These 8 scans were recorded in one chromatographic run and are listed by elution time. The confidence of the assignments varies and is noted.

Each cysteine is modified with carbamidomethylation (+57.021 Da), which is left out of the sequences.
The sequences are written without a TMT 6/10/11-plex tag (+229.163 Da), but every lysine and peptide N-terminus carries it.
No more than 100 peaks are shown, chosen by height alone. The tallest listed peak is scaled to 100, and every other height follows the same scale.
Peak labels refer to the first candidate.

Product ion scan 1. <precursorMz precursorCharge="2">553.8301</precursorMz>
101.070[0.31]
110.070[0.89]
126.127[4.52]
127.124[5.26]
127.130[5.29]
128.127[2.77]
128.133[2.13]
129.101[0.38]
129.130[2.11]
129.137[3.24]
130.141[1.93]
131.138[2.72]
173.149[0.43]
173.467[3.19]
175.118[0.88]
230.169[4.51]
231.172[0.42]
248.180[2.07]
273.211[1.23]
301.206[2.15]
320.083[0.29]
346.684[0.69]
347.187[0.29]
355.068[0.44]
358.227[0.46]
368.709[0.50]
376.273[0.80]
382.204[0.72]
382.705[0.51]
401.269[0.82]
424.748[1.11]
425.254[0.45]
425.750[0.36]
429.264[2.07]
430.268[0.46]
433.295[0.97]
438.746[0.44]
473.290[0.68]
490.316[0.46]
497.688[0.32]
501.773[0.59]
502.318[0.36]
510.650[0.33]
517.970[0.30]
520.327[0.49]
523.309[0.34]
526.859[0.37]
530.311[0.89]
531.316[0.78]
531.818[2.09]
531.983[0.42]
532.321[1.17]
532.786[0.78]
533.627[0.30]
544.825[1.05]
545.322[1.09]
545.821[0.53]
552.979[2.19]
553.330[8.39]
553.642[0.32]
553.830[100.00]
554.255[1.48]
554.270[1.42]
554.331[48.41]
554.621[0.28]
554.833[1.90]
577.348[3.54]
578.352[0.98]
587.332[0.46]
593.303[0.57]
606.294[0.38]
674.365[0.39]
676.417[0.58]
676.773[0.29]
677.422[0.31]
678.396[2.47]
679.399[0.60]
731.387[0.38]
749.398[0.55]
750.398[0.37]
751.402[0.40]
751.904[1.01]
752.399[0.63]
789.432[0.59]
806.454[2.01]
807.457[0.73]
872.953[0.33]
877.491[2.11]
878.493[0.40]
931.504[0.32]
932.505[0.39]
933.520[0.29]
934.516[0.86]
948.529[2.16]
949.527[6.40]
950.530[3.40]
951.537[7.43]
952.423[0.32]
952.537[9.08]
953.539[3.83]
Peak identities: precursor++ (553.830) | precursor++ iso1 (554.331) | reporter (127.130) | reporter (127.124) | reporter (126.127) | tag ion (230.169) | y4 (577.348) | reporter (129.137) | reporter (128.127) | reporter (131.138) | reporter (128.133) | reporter (129.130) | reporter (130.141) | precursor++ iso2 (554.833) | precursor-NH3++ (545.322) | precursor-H2O++ (544.825) | y4 iso1 (578.352) | y2 (433.295) | b3 (530.311) | y1 (376.273) | precursor-NH3++ iso1 (545.821) | y3 (520.327) | b4 (587.332) | b1 (358.227) | tag ion iso1 (231.172) | b5 (674.365) | b6 (731.387) | a3 (502.318) | Q immonium (101.070)
Ranked matches:
#1 QTAGSGK	55%
#2 QATGSGK	35%
The peaks leave doubt about the order of one residue pair.

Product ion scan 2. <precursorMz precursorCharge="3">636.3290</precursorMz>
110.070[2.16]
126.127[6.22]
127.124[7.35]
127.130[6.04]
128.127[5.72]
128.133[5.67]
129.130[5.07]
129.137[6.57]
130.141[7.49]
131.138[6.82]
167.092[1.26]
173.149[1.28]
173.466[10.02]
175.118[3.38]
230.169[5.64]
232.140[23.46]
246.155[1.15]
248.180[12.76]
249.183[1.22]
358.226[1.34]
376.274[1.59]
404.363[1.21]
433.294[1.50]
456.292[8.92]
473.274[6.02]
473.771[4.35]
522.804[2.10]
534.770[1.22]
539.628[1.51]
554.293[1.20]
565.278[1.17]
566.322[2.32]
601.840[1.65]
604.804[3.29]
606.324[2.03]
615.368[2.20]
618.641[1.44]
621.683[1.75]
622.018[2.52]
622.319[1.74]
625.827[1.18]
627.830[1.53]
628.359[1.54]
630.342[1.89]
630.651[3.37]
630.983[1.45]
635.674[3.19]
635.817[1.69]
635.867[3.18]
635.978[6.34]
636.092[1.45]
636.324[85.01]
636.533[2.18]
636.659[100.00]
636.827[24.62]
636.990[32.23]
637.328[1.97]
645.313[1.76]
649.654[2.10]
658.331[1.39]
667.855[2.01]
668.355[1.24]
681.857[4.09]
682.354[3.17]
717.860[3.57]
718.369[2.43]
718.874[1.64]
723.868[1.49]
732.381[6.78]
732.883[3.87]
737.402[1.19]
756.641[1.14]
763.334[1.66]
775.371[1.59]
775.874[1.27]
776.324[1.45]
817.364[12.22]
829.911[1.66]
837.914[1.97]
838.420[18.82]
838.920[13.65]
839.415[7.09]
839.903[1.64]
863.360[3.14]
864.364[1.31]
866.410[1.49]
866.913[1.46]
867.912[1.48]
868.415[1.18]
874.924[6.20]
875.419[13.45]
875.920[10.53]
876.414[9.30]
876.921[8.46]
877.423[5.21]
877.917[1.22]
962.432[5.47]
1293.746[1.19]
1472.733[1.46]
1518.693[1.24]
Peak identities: precursor+++ iso1 (636.659) | precursor+++ (636.324) | precursor+++ iso2 (636.990) | y2 (232.140) | b11++ (838.420) | b11++ iso1 (838.920) | reporter (130.141) | reporter (127.124) | b11++ iso2 (839.415) | reporter (131.138) | b9++ (732.381) | reporter (129.137) | reporter (126.127) | reporter (127.130) | b4++ (473.274) | reporter (128.127) | reporter (128.133) | tag ion (230.169) | y9 (962.432) | reporter (129.130) | b8++ (681.857) | b9++ iso1 (732.883) | y11++ (717.860) | y1 (175.118) | precursor-NH3+++ (630.651) | b8++ iso1 (682.354) | y8 (863.360) | b6++ (566.322) | b5++ (522.804) | precursor+++ iso3 (637.328) | b11-NH3++ (829.911) | b7++ (601.840) | y12++ (775.371) | b9-NH3++ (723.868) | y7 (776.324) | precursor-NH3+++ iso1 (630.983) | b1 (358.226) | y8 iso1 (864.364) | y12++ iso1 (775.874)
Ranked matches:
#1 QDKDVSACTPDGR	99%
Error: +1.7 ppm
Bond coverage: 10 of 12

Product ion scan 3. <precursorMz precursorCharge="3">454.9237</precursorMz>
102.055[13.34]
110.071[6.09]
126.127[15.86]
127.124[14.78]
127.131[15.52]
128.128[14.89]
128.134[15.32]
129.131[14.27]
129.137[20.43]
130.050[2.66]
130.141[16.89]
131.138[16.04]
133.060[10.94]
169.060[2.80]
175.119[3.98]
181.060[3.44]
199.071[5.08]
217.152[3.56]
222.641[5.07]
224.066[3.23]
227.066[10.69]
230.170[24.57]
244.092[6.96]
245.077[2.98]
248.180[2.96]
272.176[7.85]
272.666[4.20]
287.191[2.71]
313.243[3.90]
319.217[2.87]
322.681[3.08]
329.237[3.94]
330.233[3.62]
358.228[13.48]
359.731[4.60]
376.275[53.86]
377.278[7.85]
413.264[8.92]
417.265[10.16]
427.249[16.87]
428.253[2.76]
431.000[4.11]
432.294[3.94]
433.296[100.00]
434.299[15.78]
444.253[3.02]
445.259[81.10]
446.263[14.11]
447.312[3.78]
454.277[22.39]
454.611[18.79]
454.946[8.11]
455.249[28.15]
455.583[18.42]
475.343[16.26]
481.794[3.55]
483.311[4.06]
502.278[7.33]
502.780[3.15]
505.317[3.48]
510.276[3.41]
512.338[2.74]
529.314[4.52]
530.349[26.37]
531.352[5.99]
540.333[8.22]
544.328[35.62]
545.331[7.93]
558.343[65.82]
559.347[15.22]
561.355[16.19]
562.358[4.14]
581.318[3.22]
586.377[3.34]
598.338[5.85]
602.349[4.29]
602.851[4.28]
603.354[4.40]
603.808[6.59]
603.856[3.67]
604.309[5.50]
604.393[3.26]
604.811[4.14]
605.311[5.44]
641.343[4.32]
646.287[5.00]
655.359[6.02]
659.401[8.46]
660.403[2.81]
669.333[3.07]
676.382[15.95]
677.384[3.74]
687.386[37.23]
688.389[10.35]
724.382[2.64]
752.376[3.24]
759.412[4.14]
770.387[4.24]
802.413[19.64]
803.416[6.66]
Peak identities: y2 (433.296) | b3 (445.259) | b4 (558.343) | y1 (376.275) | b5 (687.386) | y3-NH3 (544.328) | a4 (530.349) | tag ion (230.170) | reporter (129.137) | b6 (802.413) | reporter (130.141) | b3-H2O (427.249) | y3 (561.355) | reporter (131.138) | y4 (676.382) | reporter (126.127) | y2 iso1 (434.299) | reporter (127.131) | reporter (128.134) | b4 iso1 (559.347) | reporter (128.128) | reporter (127.124) | reporter (129.131) | b3 iso1 (446.263) | b2 (358.228) | E immonium (102.055) | internal ED-H2O (227.066) | b5 iso1 (688.389) | a3 (417.265) | b4-H2O (540.333) | y3-NH3 iso1 (545.331) | y1 iso1 (377.278) | internal DQ (244.092) | b6 iso1 (803.416) | a4 iso1 (531.352) | y3-NH3++ (272.666) | y3 iso1 (562.358) | y4 iso1 (677.384) | a2 (330.233) | y2++ (217.152) | internal ED (245.077) | b3-H2O iso1 (428.253) | b1 (287.191)
Ranked matches:
#1 GASLEDQGK	99%
Error: -4.7 ppm
Bond coverage: 8 of 8

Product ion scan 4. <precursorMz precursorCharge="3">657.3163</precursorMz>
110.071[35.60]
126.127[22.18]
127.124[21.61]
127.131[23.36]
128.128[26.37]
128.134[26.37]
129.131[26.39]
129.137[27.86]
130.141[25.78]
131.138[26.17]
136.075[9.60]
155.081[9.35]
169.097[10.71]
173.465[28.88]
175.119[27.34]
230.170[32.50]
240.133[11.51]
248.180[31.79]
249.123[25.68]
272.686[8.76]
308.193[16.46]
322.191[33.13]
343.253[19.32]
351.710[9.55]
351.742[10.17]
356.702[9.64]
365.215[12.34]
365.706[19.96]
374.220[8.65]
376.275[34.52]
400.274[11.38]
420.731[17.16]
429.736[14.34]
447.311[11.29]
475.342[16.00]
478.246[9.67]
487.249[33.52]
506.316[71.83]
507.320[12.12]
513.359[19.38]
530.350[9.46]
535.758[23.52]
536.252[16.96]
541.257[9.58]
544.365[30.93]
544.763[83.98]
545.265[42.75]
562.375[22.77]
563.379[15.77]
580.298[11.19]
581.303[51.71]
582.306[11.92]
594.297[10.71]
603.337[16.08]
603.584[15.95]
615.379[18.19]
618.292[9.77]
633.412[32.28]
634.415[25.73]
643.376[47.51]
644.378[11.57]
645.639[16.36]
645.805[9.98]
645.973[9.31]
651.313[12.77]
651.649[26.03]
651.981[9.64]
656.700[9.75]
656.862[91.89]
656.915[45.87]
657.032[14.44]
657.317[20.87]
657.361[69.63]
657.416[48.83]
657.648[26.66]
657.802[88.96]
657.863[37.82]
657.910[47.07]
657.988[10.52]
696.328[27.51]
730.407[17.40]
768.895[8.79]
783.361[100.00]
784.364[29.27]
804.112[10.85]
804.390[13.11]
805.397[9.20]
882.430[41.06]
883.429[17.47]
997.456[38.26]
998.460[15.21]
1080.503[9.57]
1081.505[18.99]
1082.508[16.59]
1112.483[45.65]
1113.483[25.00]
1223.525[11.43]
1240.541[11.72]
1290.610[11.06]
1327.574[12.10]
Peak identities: y7 (783.361) | b7++ (544.763) | b2 (506.316) | y5 (581.303) | b3 (643.376) | y10 (1112.483) | b7++ iso1 (545.265) | y8 (882.430) | y9 (997.456) | H immonium (110.071) | b6++ (487.249) | b3++ (322.191) | tag ion (230.170) | y7 iso1 (784.364) | reporter (129.137) | y6 (696.328) | y1 (175.119) | precursor+++ iso1 (657.648) | reporter (129.131) | reporter (128.128) | reporter (128.134) | reporter (131.138) | precursor-NH3+++ (651.649) | reporter (130.141) | y10 iso1 (1113.483) | b7-H2O++ (535.758) | reporter (127.131) | reporter (126.127) | reporter (127.124) | precursor+++ (657.317) | b4++ (365.706) | b1 (343.253) | a3 (615.379) | y8 iso1 (883.429) | b4 (730.407) | b5-H2O++ (420.731) | b7-NH3++ (536.252) | y9 iso1 (998.460) | b5++ (429.736) | precursor-H2O+++ (651.313) | b2 iso1 (507.320) | y12 (1327.574) | y5 iso1 (582.306) | y11 (1240.541) | b3 iso1 (644.378) | y11-NH3 (1223.525) | b8++ (594.297) | b6-H2O++ (478.246) | b4-H2O++ (356.702) | precursor-NH3+++ iso1 (651.981) | Y immonium (136.075)
Ranked matches:
#1 LYHSQDDVSDSYGVR	99%
Error: -5.6 ppm
Bond coverage: 11 of 14

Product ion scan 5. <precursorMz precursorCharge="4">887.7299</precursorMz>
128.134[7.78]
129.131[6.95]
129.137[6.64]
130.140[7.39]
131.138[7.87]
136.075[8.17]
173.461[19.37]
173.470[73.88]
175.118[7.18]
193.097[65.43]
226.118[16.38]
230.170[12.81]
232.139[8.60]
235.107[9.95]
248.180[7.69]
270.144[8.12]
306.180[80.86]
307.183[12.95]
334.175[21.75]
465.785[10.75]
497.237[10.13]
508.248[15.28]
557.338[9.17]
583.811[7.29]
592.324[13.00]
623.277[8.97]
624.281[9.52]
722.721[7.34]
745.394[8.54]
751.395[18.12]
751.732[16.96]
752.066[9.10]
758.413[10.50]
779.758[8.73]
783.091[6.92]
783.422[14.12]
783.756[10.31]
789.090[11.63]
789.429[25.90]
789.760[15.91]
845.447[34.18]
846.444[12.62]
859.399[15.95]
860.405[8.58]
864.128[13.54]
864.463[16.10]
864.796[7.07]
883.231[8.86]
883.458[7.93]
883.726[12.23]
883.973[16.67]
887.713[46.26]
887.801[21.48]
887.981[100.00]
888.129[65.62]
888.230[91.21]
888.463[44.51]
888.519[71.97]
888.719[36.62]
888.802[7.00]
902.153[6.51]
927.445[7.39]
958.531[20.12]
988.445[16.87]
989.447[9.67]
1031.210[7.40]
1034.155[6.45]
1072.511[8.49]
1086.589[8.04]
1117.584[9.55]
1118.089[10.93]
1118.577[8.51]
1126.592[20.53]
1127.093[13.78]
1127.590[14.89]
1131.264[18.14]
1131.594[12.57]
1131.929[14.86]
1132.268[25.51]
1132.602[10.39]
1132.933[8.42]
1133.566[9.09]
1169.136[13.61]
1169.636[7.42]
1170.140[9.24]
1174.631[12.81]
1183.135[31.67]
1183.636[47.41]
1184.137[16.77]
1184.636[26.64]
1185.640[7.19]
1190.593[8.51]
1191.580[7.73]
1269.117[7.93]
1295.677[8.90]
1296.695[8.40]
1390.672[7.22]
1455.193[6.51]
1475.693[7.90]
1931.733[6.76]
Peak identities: b17++ iso1 (1183.636) | y8 (845.447) | b17++ (1183.135) | b17++ iso3 (1184.636) | b17+++ iso1 (789.429) | b16++ (1126.592) | y9 (958.531) | b16+++ (751.395) | b16+++ iso1 (751.732) | b17++ iso2 (1184.137) | b19+++ iso1 (864.463) | b17+++ iso2 (789.760) | b16++ iso2 (1127.590) | b16++ iso1 (1127.093) | b19+++ (864.128) | y11++ (592.324) | tag ion (230.170) | b17-NH3++ (1174.631) | y8 iso1 (846.444) | b17+++ (789.090) | b16-H2O++ iso1 (1118.089) | b4++ (465.785) | y7 (758.413) | b16-H2O++ (1117.584) | y5 (557.338) | b16+++ iso2 (752.066) | b19++ (1295.677) | precursor-H2O++++ (883.231) | y10 (1086.589) | reporter (131.138) | reporter (128.134) | reporter (130.140) | y11-NH3++ (583.811) | y1 (175.118) | b19+++ iso2 (864.796) | reporter (129.131) | reporter (129.137)
Ranked matches:
#1 LDKDSSGTIDREEFLSLPQISSNPLATR	90%
Error: -0.9 ppm
Bond coverage: 9 of 27

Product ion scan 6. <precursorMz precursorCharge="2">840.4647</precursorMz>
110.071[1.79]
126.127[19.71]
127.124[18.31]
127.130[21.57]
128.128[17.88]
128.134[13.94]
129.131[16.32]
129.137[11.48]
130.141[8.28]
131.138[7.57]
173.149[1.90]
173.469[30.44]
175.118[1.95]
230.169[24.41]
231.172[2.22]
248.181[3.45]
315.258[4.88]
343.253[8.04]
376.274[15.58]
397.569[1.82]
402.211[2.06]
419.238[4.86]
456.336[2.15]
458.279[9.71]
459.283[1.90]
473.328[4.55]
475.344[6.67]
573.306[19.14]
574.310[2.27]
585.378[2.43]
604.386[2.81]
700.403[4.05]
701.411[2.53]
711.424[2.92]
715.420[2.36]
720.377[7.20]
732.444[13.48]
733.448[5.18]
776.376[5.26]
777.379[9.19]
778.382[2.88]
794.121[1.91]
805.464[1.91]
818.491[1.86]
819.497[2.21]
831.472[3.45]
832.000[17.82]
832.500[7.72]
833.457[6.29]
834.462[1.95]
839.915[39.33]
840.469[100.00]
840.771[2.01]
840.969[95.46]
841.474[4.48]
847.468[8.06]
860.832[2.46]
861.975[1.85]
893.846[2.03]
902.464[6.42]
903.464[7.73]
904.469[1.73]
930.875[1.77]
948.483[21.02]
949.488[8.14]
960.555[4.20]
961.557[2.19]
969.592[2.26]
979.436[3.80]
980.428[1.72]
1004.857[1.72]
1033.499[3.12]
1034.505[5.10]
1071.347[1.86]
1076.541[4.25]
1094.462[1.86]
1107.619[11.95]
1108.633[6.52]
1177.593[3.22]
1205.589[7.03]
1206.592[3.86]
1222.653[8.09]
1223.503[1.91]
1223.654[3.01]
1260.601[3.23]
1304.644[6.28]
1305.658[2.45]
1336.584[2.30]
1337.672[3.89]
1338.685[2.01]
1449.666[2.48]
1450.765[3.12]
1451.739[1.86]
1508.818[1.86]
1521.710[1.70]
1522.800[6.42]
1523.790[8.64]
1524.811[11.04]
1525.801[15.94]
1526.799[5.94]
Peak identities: precursor++ (840.469) | precursor++ iso1 (840.969) | tag ion (230.169) | reporter (127.130) | b6 (948.483) | reporter (126.127) | b3 (573.306) | reporter (127.124) | reporter (128.128) | reporter (129.131) | y1 (376.274) | reporter (128.134) | y4 (732.444) | y7 (1107.619) | reporter (129.137) | b2 (458.279) | reporter (130.141) | b6 iso1 (949.488) | y8 (1222.653) | y5 (847.468) | b1 (343.253) | reporter (131.138) | b4 (720.377) | b8 (1205.589) | y2 (475.344) | b5 (833.457) | b9 (1304.644) | y4 iso1 (733.448) | a1 (315.258) | precursor++ iso2 (841.474) | b7 (1076.541) | y6 (960.555) | y9 (1337.672) | b8 iso1 (1206.592) | a8 (1177.593) | y8 iso1 (1223.654) | y3 (604.386) | b9 iso1 (1305.658) | y4-NH3 (715.420) | b3 iso1 (574.310) | tag ion iso1 (231.172) | y6 iso1 (961.557) | y9 iso1 (1338.685) | b5 iso1 (834.462) | a5 (805.464) | b2 iso1 (459.283)
Ranked matches:
#1 LDDFIDQEVK	99%
Error: -2.1 ppm
Bond coverage: 9 of 9
Further peaks fit a co-eluting peptide: LLEDSDMPEPFR/2 at m/z 839.42, with y1 (175.118) | y3 (419.238) | b2 (456.336) | b3 (585.378) | b4 (700.403) | y6 (776.376) | b6 (902.464) | b7 (1033.499)

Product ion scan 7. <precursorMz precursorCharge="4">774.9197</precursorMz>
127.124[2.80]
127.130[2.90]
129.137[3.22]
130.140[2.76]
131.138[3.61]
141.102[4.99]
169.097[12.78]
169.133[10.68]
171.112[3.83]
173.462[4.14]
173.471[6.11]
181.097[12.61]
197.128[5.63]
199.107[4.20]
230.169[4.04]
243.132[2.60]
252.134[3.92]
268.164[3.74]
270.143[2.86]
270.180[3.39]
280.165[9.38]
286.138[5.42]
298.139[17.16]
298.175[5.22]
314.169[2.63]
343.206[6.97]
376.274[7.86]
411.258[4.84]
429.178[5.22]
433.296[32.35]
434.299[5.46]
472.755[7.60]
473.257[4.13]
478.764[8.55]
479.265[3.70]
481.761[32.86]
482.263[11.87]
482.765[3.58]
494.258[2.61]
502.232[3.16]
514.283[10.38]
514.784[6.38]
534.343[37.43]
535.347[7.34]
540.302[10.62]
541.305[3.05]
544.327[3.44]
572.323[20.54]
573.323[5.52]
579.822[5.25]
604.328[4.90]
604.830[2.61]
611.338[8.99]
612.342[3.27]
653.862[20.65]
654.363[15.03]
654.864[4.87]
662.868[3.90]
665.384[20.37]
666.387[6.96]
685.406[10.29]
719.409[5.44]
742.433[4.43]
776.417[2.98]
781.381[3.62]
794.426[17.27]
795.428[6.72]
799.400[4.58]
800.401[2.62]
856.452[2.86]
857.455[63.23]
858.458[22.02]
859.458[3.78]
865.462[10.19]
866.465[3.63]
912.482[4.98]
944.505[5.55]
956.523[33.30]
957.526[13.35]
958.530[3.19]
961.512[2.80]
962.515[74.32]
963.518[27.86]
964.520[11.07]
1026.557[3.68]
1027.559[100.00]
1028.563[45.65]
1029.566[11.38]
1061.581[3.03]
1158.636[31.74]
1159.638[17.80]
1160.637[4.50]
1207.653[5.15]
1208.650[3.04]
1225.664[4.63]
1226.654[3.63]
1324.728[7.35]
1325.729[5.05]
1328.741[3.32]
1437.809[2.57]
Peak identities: b9 (1027.559) | y7 (962.515) | b7 (857.455) | b9 iso1 (1028.563) | y3 (534.343) | b8 (956.523) | y7++ (481.761) | y2 (433.296) | y9 (1158.636) | y7 iso1 (963.518) | b7 iso1 (858.458) | b4 (572.323) | y4 (665.384) | y9 iso1 (1159.638) | y5 (794.426) | internal PAE (298.139) | b8 iso1 (957.526) | internal AP (169.097) | internal PT-H2O (181.097) | y7++ iso1 (482.263) | b9 iso2 (1029.566) | y7 iso2 (964.520) | internal PV-CO (169.133) | internal PTVLE (540.302) | b5 (685.406) | y6 (865.462) | internal PTV-H2O (280.165) | internal PTVLEA (611.338) | y1 (376.274) | y7-H2O++ (472.755) | b12 (1324.728) | y3 iso1 (535.347) | y4 iso1 (666.387) | y5 iso1 (795.428) | internal PV (197.128) | y7-H2O (944.505) | b4 iso1 (573.323) | y2 iso1 (434.299) | internal LGD (286.138) | y9++ (579.822) | internal PAEM (429.178) | internal PTV (298.175) | b11-H2O (1207.653) | b12 iso1 (1325.729) | internal AP-CO (141.102) | internal PTVL (411.258) | b11 (1225.664) | y9 iso2 (1160.637) | b6 (742.433) | internal PT (199.107) | y7-H2O++ iso1 (473.257) | tag ion (230.169) | internal APT-H2O (252.134) | internal LG (171.112) | b7 iso2 (859.458) | internal VAP (268.164) | y18-H2O++ (1026.557) | y6 iso1 (866.465) | reporter (131.138) | y7++ iso2 (482.765) | a4 (544.327) | internal GVL (270.180) | y11 (1328.741) | internal PTVLEA iso1 (612.342) | reporter (129.137) | b8 iso2 (958.530) | internal PTVLE iso1 (541.305) | b11-H2O iso1 (1208.650) | y8 (1061.581) | reporter (127.130) | internal APT (270.143) | reporter (127.124) | reporter (130.140) | internal LEA (314.169) | internal PVPAE (494.258) | internal LE (243.132) | b13 (1437.809)
Ranked matches:
#1 EGGVLGDVAPTVLEAMGLPVPAEMTGK	99%
Error: -5.0 ppm
Bond coverage: 19 of 26

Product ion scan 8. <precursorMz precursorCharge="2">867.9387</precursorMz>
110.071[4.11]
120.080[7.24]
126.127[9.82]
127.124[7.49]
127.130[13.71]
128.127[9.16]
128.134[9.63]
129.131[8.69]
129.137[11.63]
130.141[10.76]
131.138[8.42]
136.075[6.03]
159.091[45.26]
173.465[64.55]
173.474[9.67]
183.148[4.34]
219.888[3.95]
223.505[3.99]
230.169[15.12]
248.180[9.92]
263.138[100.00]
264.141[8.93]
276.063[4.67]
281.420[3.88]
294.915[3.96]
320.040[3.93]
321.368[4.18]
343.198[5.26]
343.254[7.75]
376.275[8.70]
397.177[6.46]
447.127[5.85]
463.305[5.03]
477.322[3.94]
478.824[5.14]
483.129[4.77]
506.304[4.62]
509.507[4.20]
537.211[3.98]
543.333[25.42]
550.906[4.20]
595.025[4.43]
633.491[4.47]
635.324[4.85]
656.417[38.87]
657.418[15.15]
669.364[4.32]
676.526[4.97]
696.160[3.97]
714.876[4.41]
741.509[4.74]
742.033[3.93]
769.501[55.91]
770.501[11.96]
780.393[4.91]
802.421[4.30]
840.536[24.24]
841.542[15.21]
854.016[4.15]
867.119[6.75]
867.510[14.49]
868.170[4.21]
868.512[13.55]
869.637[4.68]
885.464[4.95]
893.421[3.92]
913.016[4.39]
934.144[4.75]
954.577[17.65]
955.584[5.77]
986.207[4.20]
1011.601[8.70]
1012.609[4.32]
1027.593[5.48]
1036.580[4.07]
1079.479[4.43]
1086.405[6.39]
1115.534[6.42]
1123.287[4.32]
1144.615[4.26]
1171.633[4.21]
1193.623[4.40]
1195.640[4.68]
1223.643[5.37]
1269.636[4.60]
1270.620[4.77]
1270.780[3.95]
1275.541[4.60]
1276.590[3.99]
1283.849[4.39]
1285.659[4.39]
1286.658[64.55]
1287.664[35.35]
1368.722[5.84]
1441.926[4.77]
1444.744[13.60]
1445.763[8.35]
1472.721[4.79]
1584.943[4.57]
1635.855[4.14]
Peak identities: y2 (263.138) | b10 (1286.658) | b5 (769.501) | W immonium (159.091) | b4 (656.417) | b10 iso1 (1287.664) | b3 (543.333) | b6 (840.536) | b7 (954.577) | b6 iso1 (841.542) | b4 iso1 (657.418) | tag ion (230.169) | reporter (127.130) | b5 iso1 (770.501) | reporter (129.137) | reporter (130.141) | reporter (126.127) | reporter (128.134) | reporter (128.127) | y2 iso1 (264.141) | b8 (1011.601) | reporter (129.131) | reporter (131.138) | b1 (343.254) | reporter (127.124) | F immonium (120.080) | internal NGCD (447.127) | b7 iso1 (955.584) | a5 (741.509) | internal CD (276.063) | b10-NH3 (1269.636) | b8 iso1 (1012.609) | b9 (1171.633)
Ranked matches:
#1 LAELIANGCDWPF	99%
Error: -1.2 ppm
Bond coverage: 10 of 12

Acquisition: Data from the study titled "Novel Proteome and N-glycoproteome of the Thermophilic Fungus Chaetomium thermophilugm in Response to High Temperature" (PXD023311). The sample was sourced from Thermochaetoides thermophila. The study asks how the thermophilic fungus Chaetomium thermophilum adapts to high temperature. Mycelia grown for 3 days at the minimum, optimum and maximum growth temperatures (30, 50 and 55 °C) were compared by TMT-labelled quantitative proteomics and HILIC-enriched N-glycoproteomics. Sample details: strain: CGMCC 3.17990; material: mycelium; medium: CCM medium; time: 3 days growth; temperature: 30, 50 and 55 °C mixed in one TMT set; fraction: 7. enzyme=trypsin. The measurements used Q Exactive Plus as the mass spectrometer and HCD for fragmentation.